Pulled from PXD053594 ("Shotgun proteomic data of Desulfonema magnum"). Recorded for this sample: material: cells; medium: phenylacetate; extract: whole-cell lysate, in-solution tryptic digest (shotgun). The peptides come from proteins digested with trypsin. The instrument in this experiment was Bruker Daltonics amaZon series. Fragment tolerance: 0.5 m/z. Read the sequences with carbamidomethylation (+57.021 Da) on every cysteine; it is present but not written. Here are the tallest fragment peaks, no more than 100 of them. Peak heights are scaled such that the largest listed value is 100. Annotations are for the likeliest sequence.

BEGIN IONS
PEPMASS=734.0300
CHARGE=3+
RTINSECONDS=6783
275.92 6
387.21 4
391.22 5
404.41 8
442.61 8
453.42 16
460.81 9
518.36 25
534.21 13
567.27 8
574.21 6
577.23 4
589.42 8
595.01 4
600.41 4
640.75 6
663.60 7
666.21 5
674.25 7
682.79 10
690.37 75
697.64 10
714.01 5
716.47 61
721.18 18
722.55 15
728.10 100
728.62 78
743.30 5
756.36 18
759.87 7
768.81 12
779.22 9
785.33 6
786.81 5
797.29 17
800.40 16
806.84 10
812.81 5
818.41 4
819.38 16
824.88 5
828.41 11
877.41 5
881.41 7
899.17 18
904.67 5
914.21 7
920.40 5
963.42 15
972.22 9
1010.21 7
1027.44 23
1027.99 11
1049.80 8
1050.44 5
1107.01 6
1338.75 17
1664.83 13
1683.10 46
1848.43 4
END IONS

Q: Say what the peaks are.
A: y(3) = 404.41 | y(4) = 518.36 | y(5) = 589.42 | y(6) = 690.37 | y(7) = 819.38 | y(8) = 920.40 | y(8)^2+ = 460.81 | y(9)^2+ = 534.21 | y(14)^2+ = 812.81 | y(17)^2+ = 972.22 | b(5) = 577.23 | b(7) = 818.41 | b(8)^2+ = 453.42 | b(10)^2+ = 567.27 | b(11)^2+ = 640.75 | b(13)^2+ = 756.36 | b(14)^2+ = 806.84 | b(15) = 1683.10 | b(16)^2+ = 899.17 | y(3)-NH3 = 387.21 | y(9)-NH3 = 1050.44 | b(7)-H2O = 800.40 | b(15)-H2O = 1664.83 | b(18)^2+ or y(18)-H2O^2+ = 1027.44 | precursor-H2O^3+ = 728.10

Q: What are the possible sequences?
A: KEGYVQISDIFTETANQEK
Certainty: high

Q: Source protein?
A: Rubrerythrin (rbr2, A0A975BWH1), residues 36 to 54.

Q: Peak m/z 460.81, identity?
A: Identity of m/z 460.81: y(8)^2+ - the last 8 residues (TETANQEK), charge 2+.

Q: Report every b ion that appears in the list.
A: b5, b7, b8, b10, b11, b13, b14, b15 and b16.

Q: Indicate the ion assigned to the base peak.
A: For m/z 728.10, the assignment is precursor-H2O^3+: the whole peptide after loss of water.